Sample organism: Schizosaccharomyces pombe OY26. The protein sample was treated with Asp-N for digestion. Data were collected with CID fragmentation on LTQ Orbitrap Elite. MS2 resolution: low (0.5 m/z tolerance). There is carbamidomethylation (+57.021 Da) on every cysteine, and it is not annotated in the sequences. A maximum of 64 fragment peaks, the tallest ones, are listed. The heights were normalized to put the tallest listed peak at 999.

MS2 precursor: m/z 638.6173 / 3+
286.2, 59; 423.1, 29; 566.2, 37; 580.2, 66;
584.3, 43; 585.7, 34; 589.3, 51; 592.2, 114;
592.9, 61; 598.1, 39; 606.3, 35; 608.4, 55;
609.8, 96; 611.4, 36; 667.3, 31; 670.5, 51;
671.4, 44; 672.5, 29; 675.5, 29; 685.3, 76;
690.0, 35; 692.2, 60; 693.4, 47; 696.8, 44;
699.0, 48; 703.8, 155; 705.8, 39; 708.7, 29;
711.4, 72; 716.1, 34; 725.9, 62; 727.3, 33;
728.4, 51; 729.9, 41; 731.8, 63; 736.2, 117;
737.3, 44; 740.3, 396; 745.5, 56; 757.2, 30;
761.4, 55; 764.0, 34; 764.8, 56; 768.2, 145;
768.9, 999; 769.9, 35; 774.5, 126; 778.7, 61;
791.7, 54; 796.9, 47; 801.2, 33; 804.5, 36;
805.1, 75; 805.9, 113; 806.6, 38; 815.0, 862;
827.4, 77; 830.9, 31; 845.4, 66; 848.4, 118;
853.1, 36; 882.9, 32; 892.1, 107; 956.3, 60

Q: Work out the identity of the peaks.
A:
y7 845.4
y15^2 815.0
b3 +DGL 286.2
b16^2 848.4
b17^2 +S 892.1
y15-18^2 805.9

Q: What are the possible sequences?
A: DGLPMGNAAELCAEEHSI
Est. probability: 0.99

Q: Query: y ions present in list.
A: y7 and y15.